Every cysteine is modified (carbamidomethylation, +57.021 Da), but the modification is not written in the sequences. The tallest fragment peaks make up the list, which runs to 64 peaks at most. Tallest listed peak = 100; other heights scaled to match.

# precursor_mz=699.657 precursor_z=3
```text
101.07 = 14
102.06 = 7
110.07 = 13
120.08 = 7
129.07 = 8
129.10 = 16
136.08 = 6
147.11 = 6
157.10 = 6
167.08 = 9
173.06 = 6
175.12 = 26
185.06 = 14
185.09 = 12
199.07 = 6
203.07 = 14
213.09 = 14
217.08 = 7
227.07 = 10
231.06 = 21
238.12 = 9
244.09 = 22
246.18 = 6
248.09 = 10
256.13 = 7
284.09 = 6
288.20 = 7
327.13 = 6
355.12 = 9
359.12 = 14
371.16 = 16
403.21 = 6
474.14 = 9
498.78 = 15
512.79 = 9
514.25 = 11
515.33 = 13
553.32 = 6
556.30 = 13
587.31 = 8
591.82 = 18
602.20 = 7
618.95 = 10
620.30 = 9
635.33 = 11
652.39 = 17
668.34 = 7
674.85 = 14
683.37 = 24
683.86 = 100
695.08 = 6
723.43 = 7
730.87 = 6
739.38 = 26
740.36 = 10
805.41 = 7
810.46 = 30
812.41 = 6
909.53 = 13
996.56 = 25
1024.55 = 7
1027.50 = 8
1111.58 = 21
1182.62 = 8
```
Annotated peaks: 101.07 (immonium Q), 102.06 (immonium E), 110.07 (immonium H), 129.07 (internal GA), 157.10 (internal PS-CO), 167.08 (internal PS-H2O), 173.06 (internal DG), 175.12 (y1), 185.09 (internal PS), 203.07 (a2), 231.06 (b2), 238.12 (internal PSA-H2O), 244.09 (internal DQ), 256.13 (internal PSA), 288.20 (y2), 359.12 (b3), 371.16 (internal PSAN(deam)), 474.14 (b4), 498.78 (y9++), 515.33 (y4), 556.30 (y10++), 591.82 (y11++), 602.20 (b6), 635.33 (y12++), 652.39 (y5), 674.85 (y13-H2O++), 683.86 (y13++), 723.43 (y6), 739.38 (y14-H2O++), 810.46 (y7), 812.41 (y16++), 909.53 (y8), 996.56 (y9), 1111.58 (y10), 1182.62 (y11)
Suggested sequence: DDQDGAEPSAN(deam)SVSAHNLLR
Confidence: secure, 99%
Monoisotopic mass: 2095.9407 Da; Intensity explained: 69%; Cleavages seen: 16 of 19; Source protein: Spermatogenesis-associated protein 20 (SPATA20, Q8TB22)

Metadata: The biological source of the sample is Homo sapiens. Digestion protease: trypsin. Ion dissociation was performed by HCD.